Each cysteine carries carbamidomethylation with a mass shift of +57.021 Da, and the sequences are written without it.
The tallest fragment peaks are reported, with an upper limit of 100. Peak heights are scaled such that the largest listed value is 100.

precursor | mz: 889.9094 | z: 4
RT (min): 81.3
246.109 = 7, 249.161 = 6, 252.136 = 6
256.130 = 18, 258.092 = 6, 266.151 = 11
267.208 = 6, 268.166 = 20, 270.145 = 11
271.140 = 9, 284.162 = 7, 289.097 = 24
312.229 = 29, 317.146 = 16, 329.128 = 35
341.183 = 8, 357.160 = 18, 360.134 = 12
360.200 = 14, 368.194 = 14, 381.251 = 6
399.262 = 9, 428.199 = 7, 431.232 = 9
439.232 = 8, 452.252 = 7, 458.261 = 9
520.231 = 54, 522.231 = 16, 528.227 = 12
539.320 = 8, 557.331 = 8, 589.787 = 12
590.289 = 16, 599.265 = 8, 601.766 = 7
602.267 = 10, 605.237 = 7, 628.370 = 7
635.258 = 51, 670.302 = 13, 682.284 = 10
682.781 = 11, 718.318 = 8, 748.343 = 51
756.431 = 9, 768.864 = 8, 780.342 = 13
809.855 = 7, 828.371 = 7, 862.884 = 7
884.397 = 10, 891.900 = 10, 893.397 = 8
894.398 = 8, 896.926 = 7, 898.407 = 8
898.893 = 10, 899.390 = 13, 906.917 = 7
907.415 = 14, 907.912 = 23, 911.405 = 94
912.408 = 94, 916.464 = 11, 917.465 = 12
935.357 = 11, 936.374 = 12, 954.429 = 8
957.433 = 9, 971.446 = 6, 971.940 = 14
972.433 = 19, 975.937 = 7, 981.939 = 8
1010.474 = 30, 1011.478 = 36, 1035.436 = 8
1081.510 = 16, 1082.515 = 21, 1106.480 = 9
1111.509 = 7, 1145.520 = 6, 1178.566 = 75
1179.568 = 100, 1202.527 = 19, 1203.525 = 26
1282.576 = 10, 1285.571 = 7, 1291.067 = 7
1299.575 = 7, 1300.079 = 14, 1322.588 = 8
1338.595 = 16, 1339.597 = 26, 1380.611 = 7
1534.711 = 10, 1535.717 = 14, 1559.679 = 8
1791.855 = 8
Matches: none found
Observed mass: 3555.608 Da

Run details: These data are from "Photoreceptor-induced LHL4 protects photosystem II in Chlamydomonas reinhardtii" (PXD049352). Species of origin: Chlamydomonas reinhardtii. Digested with trypsin. MS instrument: Orbitrap Exploris 480.